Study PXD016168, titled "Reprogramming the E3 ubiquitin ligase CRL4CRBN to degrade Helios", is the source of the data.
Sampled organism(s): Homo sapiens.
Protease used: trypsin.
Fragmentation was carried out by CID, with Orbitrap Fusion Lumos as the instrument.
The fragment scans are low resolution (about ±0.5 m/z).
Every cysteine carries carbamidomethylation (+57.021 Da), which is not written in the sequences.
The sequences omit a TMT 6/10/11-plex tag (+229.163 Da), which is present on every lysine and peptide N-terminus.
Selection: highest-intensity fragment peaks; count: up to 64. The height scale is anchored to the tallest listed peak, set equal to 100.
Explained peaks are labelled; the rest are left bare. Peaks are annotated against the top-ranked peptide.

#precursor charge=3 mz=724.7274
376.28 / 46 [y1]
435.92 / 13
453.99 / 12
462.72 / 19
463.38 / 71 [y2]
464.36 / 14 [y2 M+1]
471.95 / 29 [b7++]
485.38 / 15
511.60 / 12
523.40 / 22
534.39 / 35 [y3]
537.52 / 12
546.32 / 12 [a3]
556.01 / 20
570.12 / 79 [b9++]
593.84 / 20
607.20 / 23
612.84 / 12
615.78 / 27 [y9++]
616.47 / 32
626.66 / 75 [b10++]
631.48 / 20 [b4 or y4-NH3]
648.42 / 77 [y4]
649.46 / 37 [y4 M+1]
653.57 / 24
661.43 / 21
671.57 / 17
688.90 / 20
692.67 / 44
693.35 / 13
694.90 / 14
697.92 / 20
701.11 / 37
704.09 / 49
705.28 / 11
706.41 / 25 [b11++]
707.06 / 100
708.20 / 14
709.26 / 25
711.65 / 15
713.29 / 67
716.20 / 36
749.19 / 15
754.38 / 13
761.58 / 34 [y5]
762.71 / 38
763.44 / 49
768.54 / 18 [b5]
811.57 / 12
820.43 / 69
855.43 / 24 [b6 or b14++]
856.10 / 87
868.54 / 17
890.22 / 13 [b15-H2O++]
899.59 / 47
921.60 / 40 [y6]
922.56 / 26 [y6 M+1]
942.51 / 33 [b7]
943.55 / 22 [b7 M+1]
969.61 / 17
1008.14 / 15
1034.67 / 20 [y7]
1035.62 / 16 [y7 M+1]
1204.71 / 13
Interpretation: WTGGHSSPVLCLNASK - confident, 99%
Modified residues: only the fixed ones | Molecular formula: C90[13C]8H156N24[15N]2O27S | Calculated mass: 2171.1563 Da | Mass error: +1.9 ppm | Matched intensity: 41% | Measured neutral mass: 2171.160 Da | Residues the ladder does not order: W1-H5, P8-V9